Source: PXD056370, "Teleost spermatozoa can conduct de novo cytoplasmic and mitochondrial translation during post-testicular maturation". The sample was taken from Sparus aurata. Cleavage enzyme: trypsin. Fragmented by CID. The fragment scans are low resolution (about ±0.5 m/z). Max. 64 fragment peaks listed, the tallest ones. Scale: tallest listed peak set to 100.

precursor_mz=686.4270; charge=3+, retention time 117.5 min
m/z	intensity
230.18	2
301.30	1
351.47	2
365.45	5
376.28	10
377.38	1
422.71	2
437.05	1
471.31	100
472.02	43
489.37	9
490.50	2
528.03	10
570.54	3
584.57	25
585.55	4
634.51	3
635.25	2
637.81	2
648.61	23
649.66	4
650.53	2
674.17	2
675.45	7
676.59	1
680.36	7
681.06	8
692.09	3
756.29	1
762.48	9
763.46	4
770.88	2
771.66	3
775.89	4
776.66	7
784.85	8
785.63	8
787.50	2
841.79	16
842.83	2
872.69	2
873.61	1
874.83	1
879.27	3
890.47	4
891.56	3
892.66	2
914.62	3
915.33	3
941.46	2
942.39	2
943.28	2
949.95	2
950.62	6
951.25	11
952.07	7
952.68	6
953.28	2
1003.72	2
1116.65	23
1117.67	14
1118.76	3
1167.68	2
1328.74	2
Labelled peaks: 365.45 -> b3²⁺, 376.28 -> y1, 377.38 -> y1 13C, 471.31 -> y2-H2O or b5²⁺, 489.37 -> y2, 490.50 -> y2 13C, 528.03 -> b6²⁺, 584.57 -> b7²⁺, 648.61 -> b8²⁺, 675.45 -> y3, 676.59 -> y3 13C, 692.09 -> b9²⁺, 762.48 -> y4, 763.46 -> y4 13C, 784.85 -> b10²⁺, 841.79 -> b11²⁺, 879.27 -> y11²⁺, 890.47 -> y5, 1003.72 -> y6, 1116.65 -> y7, 1117.67 -> y7 13C, 1167.68 -> b7, 1328.74 -> y9
Matches:
1) [TMT6plex]-AAK[TMT6plex]PDLIQSWIK[TMT6plex] (99%)
Modifications: a TMT 6/10/11-plex tag on the N-terminus, a TMT 6/10/11-plex tag on K3 and a TMT 6/10/11-plex tag on K12
Formula: C88[13C]12H164N19[15N]3O23
Intensity explained: 61%
Backbone bonds with an ion: 9 of 11
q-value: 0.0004
Protein's organism: Sparus aurata
Order taken from the database: A2-K3, P4-D5